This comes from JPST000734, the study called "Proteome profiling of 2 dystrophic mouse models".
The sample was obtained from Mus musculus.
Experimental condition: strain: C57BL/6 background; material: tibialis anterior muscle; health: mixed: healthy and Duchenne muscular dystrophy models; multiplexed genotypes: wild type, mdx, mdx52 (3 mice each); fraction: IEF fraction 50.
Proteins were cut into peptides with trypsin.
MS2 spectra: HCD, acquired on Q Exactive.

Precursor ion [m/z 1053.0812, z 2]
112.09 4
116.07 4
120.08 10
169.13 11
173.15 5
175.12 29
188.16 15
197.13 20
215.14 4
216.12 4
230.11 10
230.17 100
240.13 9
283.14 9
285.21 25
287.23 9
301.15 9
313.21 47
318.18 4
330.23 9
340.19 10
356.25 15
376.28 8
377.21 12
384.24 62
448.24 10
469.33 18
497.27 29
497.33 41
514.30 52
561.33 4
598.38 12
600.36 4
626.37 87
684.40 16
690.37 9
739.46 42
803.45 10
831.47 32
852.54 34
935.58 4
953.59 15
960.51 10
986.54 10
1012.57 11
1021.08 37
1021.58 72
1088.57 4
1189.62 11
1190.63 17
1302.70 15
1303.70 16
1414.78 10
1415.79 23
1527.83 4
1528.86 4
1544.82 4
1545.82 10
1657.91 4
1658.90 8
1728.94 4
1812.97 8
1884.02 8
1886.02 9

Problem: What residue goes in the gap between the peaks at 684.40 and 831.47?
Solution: The gap comes to 147.07. The residue that fits is phenylalanine (F), residue mass 147.07.

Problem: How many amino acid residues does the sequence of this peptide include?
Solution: It contains 16 residues.

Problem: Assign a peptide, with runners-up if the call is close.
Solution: [TMT6plex]-M[Oxidation]ALELLTQEFGIPVE[Methyl]R
Estimated probability: 90%
Other possibilities: none in contention

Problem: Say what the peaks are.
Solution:
y1 +R 175.12
y2 +E[Methyl] 318.18
y4 +PV 514.30
y6 +GI 684.40
y7 +F 831.47
y8 +E 960.51
y9 +Q 1088.57
y10 +T 1189.62
y11 +L 1302.70
y12 +L 1415.79
y13 +E 1544.82
y14 +L 1657.91
y15 +A 1728.94
b1 +[TMT6plex]-M[Oxidation] 377.21
b2 +A 448.24
b3 +L 561.33
b4 +E 690.37
b5 +L 803.45
y2-NH3 301.15
y4-NH3 497.27
b2-CH4SO 384.24
b3-CH4SO 497.33
b4-CH4SO 626.37
b5-CH4SO 739.46
b6-CH4SO 852.54
b7-CH4SO 953.59
b11-CH4SO 1414.78
precursor-CH4SO++ 1021.08
int(PVE[Methyl]) 340.19
immonium R-NH3 112.09
immonium F 120.08
whole tag 230.17
precursor-CH4SO++ M+1 1021.58
y11 M+1 1303.70